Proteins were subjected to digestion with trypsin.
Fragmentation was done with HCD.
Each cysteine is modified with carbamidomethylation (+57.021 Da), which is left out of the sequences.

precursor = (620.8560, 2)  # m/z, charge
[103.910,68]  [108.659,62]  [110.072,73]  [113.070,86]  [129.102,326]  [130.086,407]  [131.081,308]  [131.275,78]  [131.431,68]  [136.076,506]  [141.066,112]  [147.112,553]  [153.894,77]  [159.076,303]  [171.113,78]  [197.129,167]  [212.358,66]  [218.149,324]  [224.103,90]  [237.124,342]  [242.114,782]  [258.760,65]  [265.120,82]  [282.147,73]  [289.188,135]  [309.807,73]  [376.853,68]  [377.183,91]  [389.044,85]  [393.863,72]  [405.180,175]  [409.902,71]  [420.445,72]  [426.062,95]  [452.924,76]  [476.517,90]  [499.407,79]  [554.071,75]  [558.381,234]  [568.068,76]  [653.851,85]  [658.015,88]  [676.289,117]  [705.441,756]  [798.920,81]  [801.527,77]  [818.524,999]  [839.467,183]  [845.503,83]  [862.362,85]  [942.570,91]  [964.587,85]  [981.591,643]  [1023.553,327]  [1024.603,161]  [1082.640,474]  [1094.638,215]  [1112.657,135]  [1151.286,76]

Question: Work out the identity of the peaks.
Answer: y1 +K at 147.112, y2 +A at 218.149, y3 +A at 289.188, y5 +RL at 558.381, y6 +F at 705.441, y7 +I at 818.524, y8 +Y at 981.591, y9 +T at 1082.640, b2 +GT at 159.076, b9 at 1023.553, y1-H2O at 129.102, y1-NH3 at 130.086, b2-H2O at 141.066, b3-H2O at 242.114, b4-H2O at 405.180, a2 at 131.081, TY-CO internal at 237.124, TY internal at 265.120, imm. Y at 136.076

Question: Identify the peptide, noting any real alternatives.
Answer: GTTYIFRLAAK (confidence 99%)

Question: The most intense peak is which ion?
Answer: The annotation at m/z 818.524 is y7, which stands for the last 7 residues (IFRLAAK), charge 1+.

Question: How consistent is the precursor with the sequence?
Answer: The m/z should be 620.8561 in theory, so the error is -0.1 ppm.

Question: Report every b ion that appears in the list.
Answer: b2 and b9.